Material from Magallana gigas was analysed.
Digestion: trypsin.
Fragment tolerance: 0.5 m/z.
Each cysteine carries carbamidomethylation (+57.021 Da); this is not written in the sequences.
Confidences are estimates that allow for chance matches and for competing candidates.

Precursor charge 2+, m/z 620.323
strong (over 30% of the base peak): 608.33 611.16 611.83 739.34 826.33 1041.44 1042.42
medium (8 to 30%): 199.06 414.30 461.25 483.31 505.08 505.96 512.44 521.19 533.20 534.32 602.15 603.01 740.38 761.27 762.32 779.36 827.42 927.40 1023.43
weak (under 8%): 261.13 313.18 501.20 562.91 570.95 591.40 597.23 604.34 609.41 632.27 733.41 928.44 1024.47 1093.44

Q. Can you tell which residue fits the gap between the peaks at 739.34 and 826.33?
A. gap=86.99; residue=serine (S); residue mass=87.03

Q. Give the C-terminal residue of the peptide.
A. Lysine, symbol K.

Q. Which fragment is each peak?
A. 611.16 [parent-H2O^2], 1041.44 [y_9], 1042.42 [y_9 M+1], 739.34 [y_6], 608.33 [y_5], 826.33 [y_7], 461.25 [y_4], 512.44 [y_9-H2O^2], 927.40 [y_8], 827.42 [y_7 M+1], 521.19 [y_9^2], 740.38 [y_6 M+1], 483.31 [b_5-H2O], 199.06 [b_2], 779.36 [b_7], 762.32 [b_7-NH3], 414.30 [b_4], 761.27 [b_7-H2O], 1023.43 [y_9-H2O], 591.40 [y_5-NH3], 261.13 [y_2], 501.20 [b_5], 604.34 [a_6], 928.44 [y_8 M+1], 1093.44 [b_10], 609.41 [y_5 M+1], 313.18 [b_3], 570.95 [y_10^2], 632.27 [b_6]

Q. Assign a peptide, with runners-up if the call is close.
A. VVNTSMFSLNK
How sure: 0.99

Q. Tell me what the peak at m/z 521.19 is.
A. What appears at m/z 521.19 is y_9^2, namely the last 9 residues (NTSMFSLNK), charge 2+.

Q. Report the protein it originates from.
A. Calpain-5 (CGI_10008828, K1R1C6), residues 345 to 355 (shared; other genes: 2).

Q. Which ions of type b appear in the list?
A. b2, b3, b4, b5, b6, b7 and b10.

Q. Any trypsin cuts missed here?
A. Missed sites: 0.